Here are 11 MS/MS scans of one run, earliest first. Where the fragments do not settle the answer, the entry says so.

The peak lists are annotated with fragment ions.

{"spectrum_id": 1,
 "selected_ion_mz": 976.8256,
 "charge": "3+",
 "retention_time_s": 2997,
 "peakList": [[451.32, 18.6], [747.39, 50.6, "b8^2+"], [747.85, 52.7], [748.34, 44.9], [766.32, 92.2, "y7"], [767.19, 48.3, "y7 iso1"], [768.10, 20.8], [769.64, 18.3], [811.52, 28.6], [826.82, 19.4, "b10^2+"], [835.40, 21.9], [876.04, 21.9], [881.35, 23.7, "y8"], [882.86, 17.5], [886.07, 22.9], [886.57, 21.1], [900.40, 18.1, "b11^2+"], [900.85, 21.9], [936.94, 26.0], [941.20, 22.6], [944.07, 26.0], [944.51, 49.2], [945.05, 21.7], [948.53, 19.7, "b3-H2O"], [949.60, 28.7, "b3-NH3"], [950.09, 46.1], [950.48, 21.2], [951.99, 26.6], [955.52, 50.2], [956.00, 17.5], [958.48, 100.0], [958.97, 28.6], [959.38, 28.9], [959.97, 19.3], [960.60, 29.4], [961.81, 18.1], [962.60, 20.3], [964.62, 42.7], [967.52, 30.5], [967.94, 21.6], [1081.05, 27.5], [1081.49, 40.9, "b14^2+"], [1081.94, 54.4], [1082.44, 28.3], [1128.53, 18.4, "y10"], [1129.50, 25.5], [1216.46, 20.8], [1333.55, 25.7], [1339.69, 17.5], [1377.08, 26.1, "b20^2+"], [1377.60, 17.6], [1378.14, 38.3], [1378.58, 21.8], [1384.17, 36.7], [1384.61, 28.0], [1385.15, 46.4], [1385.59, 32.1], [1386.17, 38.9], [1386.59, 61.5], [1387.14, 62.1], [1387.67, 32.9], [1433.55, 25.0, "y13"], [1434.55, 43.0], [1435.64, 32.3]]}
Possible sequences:
  [+304.2071]-K[+304.2071]QTLGQNDTGFSC[+57.0215]DGTANTFR with an M+2 precursor (prob. 70%)
  [+304.2071]-K[+304.2071]QTLGQN[+0.9840]DTGFSC[+57.0215]DGTANTFR with an M+1 precursor (prob. 5%)

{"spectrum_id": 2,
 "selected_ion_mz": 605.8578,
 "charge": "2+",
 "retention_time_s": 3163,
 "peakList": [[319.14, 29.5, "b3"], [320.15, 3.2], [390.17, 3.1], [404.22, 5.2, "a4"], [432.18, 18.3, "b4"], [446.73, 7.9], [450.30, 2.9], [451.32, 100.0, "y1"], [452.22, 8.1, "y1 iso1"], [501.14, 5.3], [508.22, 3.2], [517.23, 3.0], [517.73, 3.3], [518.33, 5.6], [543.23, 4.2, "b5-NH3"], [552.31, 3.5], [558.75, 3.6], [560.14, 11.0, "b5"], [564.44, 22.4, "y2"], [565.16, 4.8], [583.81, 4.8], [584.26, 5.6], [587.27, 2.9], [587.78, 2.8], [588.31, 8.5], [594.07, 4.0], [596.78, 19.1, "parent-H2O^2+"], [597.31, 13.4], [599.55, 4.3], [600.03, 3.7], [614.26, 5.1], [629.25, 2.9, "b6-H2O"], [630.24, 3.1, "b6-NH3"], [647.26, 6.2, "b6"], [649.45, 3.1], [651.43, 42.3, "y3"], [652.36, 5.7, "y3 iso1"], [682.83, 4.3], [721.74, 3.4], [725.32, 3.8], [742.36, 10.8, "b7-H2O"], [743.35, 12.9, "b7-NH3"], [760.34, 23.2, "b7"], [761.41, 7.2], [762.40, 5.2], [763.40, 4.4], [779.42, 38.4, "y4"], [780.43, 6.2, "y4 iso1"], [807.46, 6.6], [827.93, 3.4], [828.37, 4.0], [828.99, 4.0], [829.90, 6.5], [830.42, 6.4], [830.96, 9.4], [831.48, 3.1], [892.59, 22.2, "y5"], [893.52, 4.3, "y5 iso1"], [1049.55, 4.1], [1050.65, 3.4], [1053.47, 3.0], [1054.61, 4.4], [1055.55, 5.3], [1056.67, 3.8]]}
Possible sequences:
  NGFIQSLK[+304.2071] (prob. 99%)
Mass error: -2.6 ppm; Bonds covered: 5 of 7; Organism: Staphylococcus aureus

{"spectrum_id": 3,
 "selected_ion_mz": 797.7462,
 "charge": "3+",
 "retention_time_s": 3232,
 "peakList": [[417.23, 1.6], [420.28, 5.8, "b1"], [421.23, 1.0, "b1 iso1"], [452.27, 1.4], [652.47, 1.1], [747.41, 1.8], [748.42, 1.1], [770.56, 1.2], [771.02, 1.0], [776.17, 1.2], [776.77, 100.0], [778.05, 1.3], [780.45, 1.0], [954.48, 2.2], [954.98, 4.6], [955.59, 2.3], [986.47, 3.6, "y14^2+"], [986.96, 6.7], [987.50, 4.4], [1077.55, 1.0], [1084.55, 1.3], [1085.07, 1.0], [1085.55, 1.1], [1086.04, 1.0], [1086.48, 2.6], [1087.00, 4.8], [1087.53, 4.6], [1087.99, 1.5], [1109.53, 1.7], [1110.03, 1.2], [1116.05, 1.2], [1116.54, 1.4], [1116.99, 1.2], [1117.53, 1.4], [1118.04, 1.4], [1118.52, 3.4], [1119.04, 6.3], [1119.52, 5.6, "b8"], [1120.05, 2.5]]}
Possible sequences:
  [+304.2071]-N[+0.9840]GGNVLQMM[+15.9949]YEK[+304.2071]PER (prob. 30%)
  [+304.2071]-N[+0.9840]GGNVLQM[+15.9949]MYEK[+304.2071]PER (prob. 15%)

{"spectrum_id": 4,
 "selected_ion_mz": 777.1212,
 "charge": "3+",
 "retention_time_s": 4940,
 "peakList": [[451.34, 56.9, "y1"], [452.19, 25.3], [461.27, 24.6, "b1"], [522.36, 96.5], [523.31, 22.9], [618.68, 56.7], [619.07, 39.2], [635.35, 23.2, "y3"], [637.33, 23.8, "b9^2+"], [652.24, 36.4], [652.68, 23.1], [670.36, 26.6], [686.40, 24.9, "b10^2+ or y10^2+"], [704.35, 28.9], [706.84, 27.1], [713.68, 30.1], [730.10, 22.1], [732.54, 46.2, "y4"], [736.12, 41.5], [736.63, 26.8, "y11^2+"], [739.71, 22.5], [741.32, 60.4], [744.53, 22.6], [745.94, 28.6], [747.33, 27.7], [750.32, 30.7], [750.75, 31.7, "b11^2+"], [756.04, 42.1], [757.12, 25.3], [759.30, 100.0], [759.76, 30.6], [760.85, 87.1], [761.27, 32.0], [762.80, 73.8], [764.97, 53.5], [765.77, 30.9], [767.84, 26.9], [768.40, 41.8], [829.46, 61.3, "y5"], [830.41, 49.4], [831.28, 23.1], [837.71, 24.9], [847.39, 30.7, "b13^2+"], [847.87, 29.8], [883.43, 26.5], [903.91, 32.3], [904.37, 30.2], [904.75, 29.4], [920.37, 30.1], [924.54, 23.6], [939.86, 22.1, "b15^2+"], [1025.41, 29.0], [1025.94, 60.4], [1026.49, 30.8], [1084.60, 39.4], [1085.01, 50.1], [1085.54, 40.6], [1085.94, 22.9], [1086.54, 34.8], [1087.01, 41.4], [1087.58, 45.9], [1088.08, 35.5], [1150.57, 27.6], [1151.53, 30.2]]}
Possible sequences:
  [+304.2071]-RGTHTTVSQVQPPPSK[+304.2071] with an M+1 precursor (prob. 60%)

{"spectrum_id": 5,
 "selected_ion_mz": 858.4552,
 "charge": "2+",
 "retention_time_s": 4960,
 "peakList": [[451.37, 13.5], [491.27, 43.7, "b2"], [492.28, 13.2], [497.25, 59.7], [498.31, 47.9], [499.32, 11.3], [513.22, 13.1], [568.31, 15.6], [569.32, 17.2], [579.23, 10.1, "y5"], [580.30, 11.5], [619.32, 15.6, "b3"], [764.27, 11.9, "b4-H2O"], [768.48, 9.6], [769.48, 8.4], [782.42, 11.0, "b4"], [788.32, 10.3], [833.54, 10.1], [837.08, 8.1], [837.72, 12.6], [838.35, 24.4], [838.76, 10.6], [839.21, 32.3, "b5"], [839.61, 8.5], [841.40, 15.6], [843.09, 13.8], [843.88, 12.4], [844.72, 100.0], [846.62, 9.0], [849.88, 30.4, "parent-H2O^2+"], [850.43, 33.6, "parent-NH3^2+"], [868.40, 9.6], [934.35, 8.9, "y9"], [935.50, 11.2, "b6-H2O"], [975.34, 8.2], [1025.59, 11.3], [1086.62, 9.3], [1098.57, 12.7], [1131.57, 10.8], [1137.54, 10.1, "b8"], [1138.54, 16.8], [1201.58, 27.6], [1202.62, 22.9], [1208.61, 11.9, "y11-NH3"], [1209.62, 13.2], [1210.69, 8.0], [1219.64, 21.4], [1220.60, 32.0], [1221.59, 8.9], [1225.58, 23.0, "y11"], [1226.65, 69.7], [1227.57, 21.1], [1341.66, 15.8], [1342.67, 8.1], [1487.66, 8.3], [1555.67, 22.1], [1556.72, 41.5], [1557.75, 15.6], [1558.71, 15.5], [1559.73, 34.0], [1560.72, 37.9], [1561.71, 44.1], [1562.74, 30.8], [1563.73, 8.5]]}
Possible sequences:
  [+304.2071]-ADQYGNAISLFGR (prob. 60%)

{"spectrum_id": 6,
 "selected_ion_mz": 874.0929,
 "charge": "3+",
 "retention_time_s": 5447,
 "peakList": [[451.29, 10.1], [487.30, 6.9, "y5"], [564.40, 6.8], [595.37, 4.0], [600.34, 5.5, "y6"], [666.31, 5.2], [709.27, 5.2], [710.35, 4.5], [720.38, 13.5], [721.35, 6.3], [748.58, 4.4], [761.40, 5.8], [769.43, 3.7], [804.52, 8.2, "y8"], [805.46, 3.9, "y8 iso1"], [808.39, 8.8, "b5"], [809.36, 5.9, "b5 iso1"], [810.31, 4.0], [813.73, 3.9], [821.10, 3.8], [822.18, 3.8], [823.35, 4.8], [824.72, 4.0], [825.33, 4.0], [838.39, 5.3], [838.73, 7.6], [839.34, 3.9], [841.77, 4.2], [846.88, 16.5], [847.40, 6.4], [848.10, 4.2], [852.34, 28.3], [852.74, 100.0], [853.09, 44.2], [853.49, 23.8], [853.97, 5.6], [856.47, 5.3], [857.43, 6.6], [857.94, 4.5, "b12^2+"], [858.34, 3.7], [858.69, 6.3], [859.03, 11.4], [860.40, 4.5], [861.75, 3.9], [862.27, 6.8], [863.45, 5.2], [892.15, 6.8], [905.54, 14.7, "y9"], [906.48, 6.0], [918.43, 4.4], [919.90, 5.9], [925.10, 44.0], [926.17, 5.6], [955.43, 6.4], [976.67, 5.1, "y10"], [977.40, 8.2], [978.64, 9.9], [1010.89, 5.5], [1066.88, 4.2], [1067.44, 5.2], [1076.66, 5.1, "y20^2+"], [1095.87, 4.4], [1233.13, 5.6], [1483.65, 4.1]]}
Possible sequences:
  [+304.2071]-YGALVFM[+15.9949]DEC[+57.0215]HATGFLGPTGR with an M+1 precursor (prob. 90%)
Bonds covered: 7 of 20; Organism: Homo sapiens

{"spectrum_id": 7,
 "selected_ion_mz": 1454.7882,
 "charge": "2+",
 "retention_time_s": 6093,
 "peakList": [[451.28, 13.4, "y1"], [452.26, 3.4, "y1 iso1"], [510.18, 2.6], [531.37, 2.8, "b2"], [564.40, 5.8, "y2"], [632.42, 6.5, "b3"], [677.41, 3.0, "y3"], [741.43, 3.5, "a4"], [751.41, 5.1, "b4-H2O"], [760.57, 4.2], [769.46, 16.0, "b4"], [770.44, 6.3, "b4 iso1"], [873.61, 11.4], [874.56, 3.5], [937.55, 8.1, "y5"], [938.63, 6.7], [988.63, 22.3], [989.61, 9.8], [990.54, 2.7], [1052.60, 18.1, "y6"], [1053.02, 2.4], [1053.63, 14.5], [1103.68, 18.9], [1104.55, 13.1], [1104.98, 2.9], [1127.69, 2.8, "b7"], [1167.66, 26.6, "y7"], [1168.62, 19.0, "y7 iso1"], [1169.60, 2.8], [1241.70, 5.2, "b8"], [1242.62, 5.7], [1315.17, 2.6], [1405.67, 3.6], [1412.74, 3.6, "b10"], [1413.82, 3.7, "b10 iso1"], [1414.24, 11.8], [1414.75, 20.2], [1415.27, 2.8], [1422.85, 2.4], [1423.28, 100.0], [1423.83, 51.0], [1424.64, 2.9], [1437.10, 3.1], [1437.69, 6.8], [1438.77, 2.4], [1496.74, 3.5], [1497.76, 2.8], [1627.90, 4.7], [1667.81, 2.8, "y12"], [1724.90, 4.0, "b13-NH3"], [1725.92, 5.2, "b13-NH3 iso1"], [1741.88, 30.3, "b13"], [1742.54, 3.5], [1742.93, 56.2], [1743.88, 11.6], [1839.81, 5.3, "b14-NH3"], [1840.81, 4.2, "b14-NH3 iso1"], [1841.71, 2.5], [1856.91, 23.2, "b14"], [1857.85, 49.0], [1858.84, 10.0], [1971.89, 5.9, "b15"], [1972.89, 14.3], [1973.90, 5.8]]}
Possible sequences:
  [+304.2071]-IITHPNFNGNTLDN[+0.9840]DIM[+15.9949]LIK[+304.2071] (prob. 98%)
Mass error: -1.5 ppm; Bonds covered: 12 of 19; Organism: Sus scrofa

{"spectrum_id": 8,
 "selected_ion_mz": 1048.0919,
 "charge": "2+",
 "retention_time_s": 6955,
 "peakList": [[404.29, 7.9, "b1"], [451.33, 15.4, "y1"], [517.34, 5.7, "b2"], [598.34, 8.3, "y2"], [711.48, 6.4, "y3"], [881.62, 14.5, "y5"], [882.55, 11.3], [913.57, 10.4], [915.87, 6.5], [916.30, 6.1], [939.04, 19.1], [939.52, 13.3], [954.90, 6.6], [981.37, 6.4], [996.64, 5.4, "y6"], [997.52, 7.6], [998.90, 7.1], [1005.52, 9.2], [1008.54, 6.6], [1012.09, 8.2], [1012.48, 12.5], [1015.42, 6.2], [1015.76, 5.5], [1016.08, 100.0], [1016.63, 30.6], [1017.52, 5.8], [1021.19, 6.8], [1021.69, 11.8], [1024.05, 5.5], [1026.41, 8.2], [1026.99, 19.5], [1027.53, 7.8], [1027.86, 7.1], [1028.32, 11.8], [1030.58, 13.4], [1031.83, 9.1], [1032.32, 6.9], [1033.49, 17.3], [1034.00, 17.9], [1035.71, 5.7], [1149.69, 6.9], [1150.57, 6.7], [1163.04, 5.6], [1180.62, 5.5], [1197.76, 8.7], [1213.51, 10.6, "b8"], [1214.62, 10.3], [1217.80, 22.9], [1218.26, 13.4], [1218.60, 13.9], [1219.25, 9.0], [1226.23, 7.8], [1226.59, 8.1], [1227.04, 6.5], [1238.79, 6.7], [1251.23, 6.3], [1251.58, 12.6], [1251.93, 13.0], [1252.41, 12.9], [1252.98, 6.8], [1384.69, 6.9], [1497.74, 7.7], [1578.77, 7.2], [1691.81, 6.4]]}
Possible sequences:
  [+304.2071]-VIYAM[+15.9949]AEDGLLFK[+304.2071] with an M+1 precursor (prob. 80%)

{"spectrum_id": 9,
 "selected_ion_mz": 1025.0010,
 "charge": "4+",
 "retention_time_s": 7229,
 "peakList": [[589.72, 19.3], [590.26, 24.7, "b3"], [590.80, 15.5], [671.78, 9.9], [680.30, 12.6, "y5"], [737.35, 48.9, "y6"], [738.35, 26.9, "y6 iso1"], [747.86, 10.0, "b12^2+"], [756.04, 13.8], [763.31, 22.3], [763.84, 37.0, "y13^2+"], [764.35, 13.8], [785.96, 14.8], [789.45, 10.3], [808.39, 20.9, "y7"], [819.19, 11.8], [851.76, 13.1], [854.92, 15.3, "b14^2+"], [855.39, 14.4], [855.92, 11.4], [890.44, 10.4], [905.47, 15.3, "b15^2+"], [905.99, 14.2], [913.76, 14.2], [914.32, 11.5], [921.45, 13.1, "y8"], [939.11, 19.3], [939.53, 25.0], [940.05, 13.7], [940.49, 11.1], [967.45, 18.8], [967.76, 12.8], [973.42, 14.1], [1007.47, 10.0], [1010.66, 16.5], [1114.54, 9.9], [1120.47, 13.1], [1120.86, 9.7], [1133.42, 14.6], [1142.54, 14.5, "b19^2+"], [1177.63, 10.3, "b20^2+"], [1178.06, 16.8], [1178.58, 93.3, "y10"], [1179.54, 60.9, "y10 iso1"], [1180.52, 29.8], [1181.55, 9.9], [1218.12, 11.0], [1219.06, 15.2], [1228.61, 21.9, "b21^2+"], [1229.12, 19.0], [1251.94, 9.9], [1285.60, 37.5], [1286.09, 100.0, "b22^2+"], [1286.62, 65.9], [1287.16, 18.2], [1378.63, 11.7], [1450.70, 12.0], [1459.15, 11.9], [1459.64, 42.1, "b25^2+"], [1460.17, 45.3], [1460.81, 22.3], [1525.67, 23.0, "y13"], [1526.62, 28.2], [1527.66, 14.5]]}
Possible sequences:
  [+304.2071]-GVEHPLSGVQGETLTSWSLATDPSYPC[+57.0215]LAGPC[+57.0215]TFR with an M+2 precursor (prob. 85%)
Bonds covered: 13 of 34; Organism: Homo sapiens

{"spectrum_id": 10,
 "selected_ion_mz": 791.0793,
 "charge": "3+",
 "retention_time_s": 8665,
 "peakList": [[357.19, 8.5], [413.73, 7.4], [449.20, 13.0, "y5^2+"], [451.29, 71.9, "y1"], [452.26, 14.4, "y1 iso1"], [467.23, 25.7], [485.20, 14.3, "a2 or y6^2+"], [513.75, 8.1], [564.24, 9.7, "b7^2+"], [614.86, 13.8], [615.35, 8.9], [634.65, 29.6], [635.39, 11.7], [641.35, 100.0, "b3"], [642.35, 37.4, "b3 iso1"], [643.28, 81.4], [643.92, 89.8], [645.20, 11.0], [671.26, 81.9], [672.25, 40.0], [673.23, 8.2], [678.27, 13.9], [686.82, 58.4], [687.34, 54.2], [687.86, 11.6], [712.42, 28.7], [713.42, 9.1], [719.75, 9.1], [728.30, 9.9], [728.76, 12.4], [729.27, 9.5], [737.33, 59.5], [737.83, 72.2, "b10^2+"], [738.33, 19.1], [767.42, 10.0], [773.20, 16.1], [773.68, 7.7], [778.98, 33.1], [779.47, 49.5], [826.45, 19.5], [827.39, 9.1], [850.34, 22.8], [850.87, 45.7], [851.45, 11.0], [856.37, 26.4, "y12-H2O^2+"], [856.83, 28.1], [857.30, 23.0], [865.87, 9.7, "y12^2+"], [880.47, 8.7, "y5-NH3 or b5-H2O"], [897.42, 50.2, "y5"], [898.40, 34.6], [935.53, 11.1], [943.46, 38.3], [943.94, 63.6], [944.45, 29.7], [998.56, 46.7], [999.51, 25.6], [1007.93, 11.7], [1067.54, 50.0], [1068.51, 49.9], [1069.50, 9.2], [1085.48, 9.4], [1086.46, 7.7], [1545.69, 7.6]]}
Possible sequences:
  [+304.2071]-AHQEQLDEM[+15.9949]AELGFK[+304.2071] with an M+1 precursor (prob. 45%)

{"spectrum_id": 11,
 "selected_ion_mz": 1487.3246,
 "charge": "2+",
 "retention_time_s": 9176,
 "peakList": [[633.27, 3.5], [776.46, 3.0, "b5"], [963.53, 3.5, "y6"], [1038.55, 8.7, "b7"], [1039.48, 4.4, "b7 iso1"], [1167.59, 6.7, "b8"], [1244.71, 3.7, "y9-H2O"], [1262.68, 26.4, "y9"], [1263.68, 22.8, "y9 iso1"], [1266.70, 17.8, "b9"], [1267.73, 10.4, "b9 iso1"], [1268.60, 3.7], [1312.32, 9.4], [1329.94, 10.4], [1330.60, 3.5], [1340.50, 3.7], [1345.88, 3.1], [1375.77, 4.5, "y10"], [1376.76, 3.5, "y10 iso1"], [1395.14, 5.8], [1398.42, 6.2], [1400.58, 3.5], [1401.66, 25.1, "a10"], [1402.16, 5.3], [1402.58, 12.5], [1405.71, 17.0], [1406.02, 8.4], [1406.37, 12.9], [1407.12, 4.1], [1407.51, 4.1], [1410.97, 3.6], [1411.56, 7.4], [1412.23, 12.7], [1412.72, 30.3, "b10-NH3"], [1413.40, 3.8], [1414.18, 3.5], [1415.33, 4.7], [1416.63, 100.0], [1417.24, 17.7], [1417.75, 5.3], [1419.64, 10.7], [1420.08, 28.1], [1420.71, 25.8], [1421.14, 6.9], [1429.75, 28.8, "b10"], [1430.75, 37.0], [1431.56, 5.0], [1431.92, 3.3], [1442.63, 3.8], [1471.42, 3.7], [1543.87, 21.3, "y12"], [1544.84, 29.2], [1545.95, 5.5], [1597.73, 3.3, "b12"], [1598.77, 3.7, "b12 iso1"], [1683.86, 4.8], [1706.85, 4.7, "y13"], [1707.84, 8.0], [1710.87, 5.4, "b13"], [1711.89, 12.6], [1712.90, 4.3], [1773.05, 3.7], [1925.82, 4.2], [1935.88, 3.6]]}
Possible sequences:
  [+304.2071]-LLSSAFDEVYPALPSDVQTAIK[+304.2071] with an M+1 precursor (prob. 90%)
Bonds covered: 8 of 21; Organism: Homo sapiens

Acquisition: organism=Homo sapiens. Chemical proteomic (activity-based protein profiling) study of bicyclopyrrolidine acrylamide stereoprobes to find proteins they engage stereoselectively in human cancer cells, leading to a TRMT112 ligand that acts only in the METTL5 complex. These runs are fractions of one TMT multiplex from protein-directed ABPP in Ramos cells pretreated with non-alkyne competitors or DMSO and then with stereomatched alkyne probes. Sample details: strain: Ramos; material: cells; extract: streptavidin enrichment of probe-labelled proteins (protein-directed ABPP); method: TMT multiplex, MS3, Orbitrap; multiplexed conditions: DMSO or competitors FWG-1A, FWG-1B, FWG-2A, FWG-2B (50 µM, 3 h) followed by alkyne probes FWG-3A, FWG-3B, FWG-4A, FWG-4B (10 µM, 1 h); fraction: 08. Digestion of the proteins employed trypsin. The experiment used CID for fragmentation. Fragment masses are of low resolution, good to about 0.5 m/z.